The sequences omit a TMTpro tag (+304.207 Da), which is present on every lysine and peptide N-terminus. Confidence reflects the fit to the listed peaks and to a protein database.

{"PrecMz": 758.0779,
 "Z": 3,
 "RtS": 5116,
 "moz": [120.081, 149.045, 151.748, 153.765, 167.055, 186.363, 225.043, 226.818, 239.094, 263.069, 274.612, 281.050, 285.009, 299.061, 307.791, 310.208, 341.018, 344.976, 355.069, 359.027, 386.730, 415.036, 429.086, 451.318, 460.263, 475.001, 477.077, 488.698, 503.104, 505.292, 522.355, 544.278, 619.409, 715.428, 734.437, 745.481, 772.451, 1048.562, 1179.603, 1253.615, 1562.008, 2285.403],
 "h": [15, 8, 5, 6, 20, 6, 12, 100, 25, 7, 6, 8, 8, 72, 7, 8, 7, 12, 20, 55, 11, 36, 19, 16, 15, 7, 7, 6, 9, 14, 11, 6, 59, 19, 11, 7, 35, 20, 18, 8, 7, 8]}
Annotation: y_1 = 451.318; y_2 = 522.355; y_3 = 619.409; y_3^2 = 310.208; y_4 = 734.437; b_2 = 505.292; b_4 = 715.428; b_5 = 772.451; b_7 = 1048.562; b_8 = 1179.603; PLGFE internal = 544.278; immonium F = 120.081
Potential peptides: {"AEPLGFEMIVM[+15.9949]DPAK": "secure, 98%"}
Molecular formula: C90[13C]14H168N18[15N]4O29S2
Cleavages seen: 9 of 14
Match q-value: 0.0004
From protein: Glycine dehydrogenase (decarboxylating) (gcvP, Q6MPZ6)
Protein positions: 189-203
Organism: Bdellovibrio bacteriovorus
Observed mass: 2271.212 Da
Order not fixed by the main ion series: A1-E2, P3-L4, F6-E7, I9-M11

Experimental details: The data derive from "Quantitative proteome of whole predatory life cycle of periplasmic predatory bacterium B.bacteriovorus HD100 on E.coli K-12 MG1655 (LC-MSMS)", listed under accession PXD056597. The sample was taken from Bdellovibrio bacteriovorus HD100. The sample: strain: HD100 and K-12 MG1655; material: cell pellet; genotype: wild type; medium: Ca/HEPES buffer. The proteins had been digested by trypsin. The spectra were recorded on Orbitrap Fusion Lumos.